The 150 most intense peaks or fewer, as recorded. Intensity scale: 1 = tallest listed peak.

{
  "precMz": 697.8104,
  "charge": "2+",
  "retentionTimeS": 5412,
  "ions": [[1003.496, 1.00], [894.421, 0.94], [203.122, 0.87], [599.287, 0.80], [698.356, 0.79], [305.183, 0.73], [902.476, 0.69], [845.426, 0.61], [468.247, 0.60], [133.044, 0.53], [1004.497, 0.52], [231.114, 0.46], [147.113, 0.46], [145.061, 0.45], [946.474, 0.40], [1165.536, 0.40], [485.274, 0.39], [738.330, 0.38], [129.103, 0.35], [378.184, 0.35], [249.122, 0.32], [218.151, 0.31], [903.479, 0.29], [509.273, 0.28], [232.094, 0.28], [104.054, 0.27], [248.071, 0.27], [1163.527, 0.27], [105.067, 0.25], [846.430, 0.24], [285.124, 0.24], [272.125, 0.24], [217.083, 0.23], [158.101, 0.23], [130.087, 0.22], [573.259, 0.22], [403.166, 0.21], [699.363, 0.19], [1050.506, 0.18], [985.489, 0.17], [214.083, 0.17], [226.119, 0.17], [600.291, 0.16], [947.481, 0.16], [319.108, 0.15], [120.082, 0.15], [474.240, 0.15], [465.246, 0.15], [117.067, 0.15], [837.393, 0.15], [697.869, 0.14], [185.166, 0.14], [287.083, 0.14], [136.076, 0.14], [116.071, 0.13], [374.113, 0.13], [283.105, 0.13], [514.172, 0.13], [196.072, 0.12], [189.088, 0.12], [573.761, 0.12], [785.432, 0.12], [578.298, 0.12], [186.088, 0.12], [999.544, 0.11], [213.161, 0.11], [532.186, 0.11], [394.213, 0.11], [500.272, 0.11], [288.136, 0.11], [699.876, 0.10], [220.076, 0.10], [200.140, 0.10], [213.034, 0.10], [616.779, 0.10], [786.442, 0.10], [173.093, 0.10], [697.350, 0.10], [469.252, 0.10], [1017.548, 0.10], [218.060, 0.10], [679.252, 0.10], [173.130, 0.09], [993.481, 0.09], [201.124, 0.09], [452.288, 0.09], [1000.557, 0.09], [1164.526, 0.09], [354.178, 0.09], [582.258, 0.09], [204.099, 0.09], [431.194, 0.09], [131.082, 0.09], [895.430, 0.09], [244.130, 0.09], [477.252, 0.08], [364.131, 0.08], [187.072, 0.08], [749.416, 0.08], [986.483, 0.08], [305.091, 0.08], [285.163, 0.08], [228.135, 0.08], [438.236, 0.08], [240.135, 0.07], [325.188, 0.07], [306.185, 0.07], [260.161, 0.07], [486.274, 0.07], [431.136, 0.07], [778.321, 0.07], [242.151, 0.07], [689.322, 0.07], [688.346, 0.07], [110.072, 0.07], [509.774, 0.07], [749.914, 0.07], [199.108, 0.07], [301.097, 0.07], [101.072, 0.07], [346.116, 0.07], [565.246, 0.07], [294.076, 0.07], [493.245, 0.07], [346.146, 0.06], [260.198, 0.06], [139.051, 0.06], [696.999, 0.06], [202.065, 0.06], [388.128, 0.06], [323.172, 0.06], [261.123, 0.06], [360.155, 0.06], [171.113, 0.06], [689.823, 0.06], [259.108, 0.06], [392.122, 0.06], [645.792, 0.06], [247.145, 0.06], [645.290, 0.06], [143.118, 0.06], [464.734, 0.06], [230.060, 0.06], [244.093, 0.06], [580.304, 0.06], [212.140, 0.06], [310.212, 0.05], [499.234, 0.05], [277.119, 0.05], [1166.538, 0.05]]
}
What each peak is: 104.054 is immonium M | 117.067 is a2 | 120.082 is immonium F | 129.103 is y1-H2O | 130.087 is y1-NH3 | 133.044 is immonium C(cam) | 136.076 is immonium Y | 145.061 is b2 | 147.113 is y1 | 200.140 is y2-H2O | 201.124 is y2-NH3 | 204.099 is a3 | 214.083 is b3-H2O | 218.151 is y2 | 232.094 is b3 | 287.083 is int. GSC(+57.02)-H2O | 301.097 is int. C(+57.02)GT-H2O | 305.091 is int. GSC(+57.02) | 305.183 is y3 | 306.185 is y3 M+1 | 319.108 is int. C(+57.02)GT | 364.131 is a4 | 374.113 is b4-H2O | 378.184 is int. FVM | 392.122 is b4 | 431.136 is b5-H2O | 464.734 is y8-H2O²⁺ | 468.247 is y4 | 469.252 is y4 M+1 | 493.245 is y9-H2O²⁺ | 532.186 is b6-H2O | 573.259 is y10-H2O²⁺ | 573.761 is y10-H2O²⁺ M+1 | 599.287 is y5 | 600.291 is y5 M+1 | 616.779 is y11-H2O²⁺ | 645.290 is y12-H2O²⁺ | 645.792 is y12-H2O²⁺ M+1 | 679.252 is b7-H2O | 778.321 is b8-H2O | 845.426 is y7 | 846.430 is y7 M+1 | 946.474 is y8 | 947.481 is y8 M+1 | 985.489 is y9-H2O | 1003.496 is y9 | 1004.497 is y9 M+1 | 1163.527 is y10 | 1164.526 is y10 M+1
Peptide: SGSC(+57.02)GTFVMYSAK
P(correct): 99%
Mods: carbamidomethylation on C4
Molecular formula: C59H91N15O20S2
Theoretical neutral mass: 1393.6006 Da
Precursor error: +4.0 ppm
Species: Homo sapiens

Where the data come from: Sample from Homo sapiens. Experimental condition: material: colorectal tissue, microdissected cells (FFPE); clinical group: cancer. Tandem mass spectra were obtained by HCD.